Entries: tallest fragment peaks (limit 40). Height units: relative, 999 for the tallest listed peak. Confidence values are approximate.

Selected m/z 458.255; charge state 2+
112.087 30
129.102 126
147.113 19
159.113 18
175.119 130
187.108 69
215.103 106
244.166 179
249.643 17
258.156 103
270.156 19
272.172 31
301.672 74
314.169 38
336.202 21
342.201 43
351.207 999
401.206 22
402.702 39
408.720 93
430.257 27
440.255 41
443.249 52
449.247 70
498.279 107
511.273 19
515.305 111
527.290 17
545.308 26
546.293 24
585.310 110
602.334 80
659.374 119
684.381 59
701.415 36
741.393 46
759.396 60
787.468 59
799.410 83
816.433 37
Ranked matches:
#1 VDVSPSRR: very high
Elemental formula: C37H66N14O13 | Monoisotopic mass: 914.4934 Da | Explained intensity: 73% | Bonds covered: 5 of 7 | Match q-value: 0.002 | Protein's organism: Methanococcus maripaludis | Precursor neutral mass: 914.495 Da | Termini: one end was not made by the enzyme | Order taken from the database: P5-R7
Fragment ions:
112.087	Imm-R-17
175.119	y1
187.108	a2
215.103	b2
249.643	y4-17^2
258.156	y4^2
301.672	y5^2
314.169	b3
342.201	y6-18^2
351.207	y6^2
401.206	b4
408.720	y7^2
449.247	precursor-18^2
498.279	y4-17
515.305	y4
585.310	y5-17
602.334	y5
684.381	y6-17
701.415	y6
741.393	b7
799.410	y7-17
816.433	y7

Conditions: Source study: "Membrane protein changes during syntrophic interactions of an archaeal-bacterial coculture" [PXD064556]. Species listed for the study: Nitratidesulfovibrio vulgaris str. Hildenborough and Methanococcus maripaludis S2. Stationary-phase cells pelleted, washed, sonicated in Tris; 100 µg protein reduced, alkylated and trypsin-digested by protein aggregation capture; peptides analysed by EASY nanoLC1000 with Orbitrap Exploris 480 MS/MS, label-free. Conditions of this sample: treatment: monoculture; material: whole cells; medium: CCMA medium, anaerobic, 37 °C; time: stationary phase. Proteins were digested with trypsin. Instrument and fragmentation method: Orbitrap Exploris 480, HCD.